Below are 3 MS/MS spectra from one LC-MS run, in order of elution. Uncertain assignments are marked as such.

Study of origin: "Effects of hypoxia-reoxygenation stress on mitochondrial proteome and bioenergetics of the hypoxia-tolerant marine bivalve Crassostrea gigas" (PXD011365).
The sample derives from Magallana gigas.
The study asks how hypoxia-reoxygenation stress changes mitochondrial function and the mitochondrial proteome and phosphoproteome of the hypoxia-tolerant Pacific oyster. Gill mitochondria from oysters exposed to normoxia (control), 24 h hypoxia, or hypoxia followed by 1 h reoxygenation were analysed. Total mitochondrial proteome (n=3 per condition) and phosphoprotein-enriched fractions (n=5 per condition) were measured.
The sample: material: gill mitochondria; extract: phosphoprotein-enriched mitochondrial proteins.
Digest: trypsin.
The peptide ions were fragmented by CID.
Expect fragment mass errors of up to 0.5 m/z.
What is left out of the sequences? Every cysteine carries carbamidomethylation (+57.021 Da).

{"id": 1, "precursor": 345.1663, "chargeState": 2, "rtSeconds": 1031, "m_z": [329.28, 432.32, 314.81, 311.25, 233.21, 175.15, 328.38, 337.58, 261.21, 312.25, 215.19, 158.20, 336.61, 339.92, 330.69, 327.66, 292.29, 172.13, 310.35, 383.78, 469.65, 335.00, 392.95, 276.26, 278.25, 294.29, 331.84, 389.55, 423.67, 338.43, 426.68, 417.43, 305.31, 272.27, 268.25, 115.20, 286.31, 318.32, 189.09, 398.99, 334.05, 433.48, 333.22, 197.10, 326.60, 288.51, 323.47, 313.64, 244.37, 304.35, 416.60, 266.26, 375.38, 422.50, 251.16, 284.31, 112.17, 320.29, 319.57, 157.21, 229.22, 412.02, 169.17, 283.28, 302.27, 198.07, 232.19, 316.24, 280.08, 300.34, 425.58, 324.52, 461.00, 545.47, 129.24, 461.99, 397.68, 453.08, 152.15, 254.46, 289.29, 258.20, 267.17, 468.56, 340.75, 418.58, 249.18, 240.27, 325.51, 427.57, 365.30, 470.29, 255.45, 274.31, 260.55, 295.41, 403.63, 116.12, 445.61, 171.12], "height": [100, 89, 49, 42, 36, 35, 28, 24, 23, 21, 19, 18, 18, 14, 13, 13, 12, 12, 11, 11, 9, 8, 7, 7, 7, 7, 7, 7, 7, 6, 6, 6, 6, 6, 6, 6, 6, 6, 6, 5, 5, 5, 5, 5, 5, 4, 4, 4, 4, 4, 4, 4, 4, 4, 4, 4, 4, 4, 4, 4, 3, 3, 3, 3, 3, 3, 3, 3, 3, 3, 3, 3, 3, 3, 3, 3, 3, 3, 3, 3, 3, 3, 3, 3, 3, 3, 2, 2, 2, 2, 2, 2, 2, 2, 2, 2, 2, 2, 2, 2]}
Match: unknown

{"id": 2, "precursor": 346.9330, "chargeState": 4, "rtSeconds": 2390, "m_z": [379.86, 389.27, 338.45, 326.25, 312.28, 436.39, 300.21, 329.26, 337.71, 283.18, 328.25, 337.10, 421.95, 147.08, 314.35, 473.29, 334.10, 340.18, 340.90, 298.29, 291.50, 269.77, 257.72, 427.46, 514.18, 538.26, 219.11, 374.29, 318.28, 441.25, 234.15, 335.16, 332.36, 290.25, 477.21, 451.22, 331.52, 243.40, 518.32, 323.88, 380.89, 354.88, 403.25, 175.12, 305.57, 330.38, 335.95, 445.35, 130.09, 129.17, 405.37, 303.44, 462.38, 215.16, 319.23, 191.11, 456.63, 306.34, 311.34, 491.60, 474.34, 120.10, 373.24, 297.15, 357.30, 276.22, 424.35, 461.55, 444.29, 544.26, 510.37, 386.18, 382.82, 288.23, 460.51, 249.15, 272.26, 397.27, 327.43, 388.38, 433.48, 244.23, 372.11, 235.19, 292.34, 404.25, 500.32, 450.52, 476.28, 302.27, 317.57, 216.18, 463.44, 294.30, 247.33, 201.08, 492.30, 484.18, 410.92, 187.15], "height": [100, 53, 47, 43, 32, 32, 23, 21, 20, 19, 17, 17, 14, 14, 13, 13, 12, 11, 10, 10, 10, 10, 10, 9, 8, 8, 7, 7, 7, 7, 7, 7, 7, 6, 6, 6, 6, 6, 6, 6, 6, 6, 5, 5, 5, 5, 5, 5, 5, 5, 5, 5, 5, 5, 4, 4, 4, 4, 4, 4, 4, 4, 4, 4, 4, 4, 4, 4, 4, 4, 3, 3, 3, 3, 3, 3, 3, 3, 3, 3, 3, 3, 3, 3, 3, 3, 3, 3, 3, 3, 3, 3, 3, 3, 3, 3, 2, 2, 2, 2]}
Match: no reliable match

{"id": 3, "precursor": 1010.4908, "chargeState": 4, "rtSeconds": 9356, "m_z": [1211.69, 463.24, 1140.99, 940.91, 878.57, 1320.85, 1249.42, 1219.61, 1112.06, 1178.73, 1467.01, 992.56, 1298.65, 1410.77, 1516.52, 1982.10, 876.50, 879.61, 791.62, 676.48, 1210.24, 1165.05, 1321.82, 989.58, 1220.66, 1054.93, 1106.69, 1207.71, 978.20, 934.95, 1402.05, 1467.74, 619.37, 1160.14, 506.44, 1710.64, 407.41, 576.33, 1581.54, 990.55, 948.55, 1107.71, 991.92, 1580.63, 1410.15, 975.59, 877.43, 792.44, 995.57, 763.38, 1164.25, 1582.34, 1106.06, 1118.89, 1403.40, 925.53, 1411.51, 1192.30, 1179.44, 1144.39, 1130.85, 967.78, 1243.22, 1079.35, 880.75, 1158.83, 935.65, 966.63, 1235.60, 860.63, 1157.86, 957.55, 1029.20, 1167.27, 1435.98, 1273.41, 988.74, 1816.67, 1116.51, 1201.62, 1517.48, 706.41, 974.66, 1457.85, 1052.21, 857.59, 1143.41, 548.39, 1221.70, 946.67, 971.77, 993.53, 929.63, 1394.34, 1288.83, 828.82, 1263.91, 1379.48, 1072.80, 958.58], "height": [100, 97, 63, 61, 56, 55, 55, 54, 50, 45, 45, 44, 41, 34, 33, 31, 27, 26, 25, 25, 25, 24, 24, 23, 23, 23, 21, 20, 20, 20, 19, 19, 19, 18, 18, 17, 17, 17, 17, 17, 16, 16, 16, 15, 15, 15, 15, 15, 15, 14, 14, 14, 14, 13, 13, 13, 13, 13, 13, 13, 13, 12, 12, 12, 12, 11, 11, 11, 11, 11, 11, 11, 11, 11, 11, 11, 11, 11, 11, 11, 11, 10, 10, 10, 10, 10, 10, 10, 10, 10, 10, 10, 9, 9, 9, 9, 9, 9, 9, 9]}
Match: unknown